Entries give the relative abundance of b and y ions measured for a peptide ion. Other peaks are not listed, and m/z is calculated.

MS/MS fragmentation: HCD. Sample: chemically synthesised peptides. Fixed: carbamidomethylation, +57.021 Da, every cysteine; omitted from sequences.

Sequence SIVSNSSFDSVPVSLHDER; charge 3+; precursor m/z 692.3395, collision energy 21
- 175.119 (20) <y1>
- 201.123 (567) <b2>
- 300.192 (216) <b3>
- 304.162 (50) <y2>
- 378.685 (10) <y6++>
- 476.746 (157) <y8++>
- 501.267 (15) <b5>
- 526.280 (23) <y9++>
- 569.796 (21) <y10++>
- 588.299 (19) <b6>
- 627.310 (47) <y11++>
- 669.331 (20) <y5>
- 675.331 (15) <b7>
- 700.844 (78) <y12++>
- 744.360 (129) <y13++>
- 756.363 (46) <y6>
- 787.876 (136) <y14++>
- 844.897 (999) <y15++>
- 886.429 (54) <b17++>
- 888.413 (506) <y16++>
- 937.948 (456) <y17++>
- 952.485 (150) <y8>

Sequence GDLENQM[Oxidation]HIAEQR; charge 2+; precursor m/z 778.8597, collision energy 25
- 175.119 (177) <y1>
- 303.178 (293) <y2>
- 432.220 (236) <y3>
- 503.257 (613) <y4>
- 571.772 (372) <y9++>
- 616.341 (241) <y5>
- 636.294 (145) <y10++>
- 692.836 (999) <y11++>
- 753.400 (363) <y6>
- 941.378 (180) <b8>
- 1054.462 (190) <b9>
- 1125.499 (132) <b10>
- 1142.537 (144) <y9>
- 1382.600 (139) <b12>

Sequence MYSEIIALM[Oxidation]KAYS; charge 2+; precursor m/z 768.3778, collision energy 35
- 269.113 (302) <y2>
- 295.111 (999) <b2>
- 382.143 (549) <b3>
- 468.245 (498) <y4>
- 511.186 (359) <b4>
- 513.289 (177) <y9++>
- 615.281 (225) <y5>
- 624.270 (145) <b5>
- 728.365 (144) <y6>
- 799.402 (171) <y7>
- 912.486 (142) <y8>
- 1196.605 (71) <b10>

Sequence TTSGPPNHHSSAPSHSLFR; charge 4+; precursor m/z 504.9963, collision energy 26
- 203.103 (200) <b2>
- 330.185 (39) <y5++>
- 409.207 (17) <y11+++>
- 422.227 (109) <y7++>
- 457.746 (15) <y8++>
- 522.303 (76) <y4>
- 525.259 (52) <y14+++>
- 544.778 (46) <y10++>
- 557.610 (305) <y15+++>
- 576.617 (252) <y16+++>
- 605.628 (999) <y17+++>
- 639.310 (99) <y18+++>
- 787.385 (88) <y14++>
- 843.447 (57) <y7>

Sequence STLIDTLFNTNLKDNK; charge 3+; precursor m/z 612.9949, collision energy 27
- 147.113 (34) <y1>
- 189.087 (239) <b2>
- 261.156 (166) <y2>
- 302.171 (198) <b3>
- 376.183 (80) <y3>
- 415.255 (49) <b4>
- 416.730 (6) <y7++>
- 473.751 (34) <y8++>
- 504.278 (46) <y4>
- 530.282 (18) <b5>
- 547.285 (182) <y9++>
- 603.828 (124) <y10++>
- 617.362 (22) <y5>
- 631.330 (10) <b6>
- 654.351 (251) <y11++>
- 711.865 (999) <y12++>
- 731.401 (45) <b13++>
- 731.405 (45) <y6>
- 744.414 (7) <b7>
- 768.407 (754) <y13++>
- 824.949 (513) <y14++>
- 832.452 (54) <y7>
- 875.473 (12) <y15++>
- 891.482 (6) <b8>
- 946.495 (123) <y8>
- 1093.564 (148) <y9>
- 1206.648 (25) <y10>
- 1307.695 (9) <y11>
- 1422.722 (19) <y12>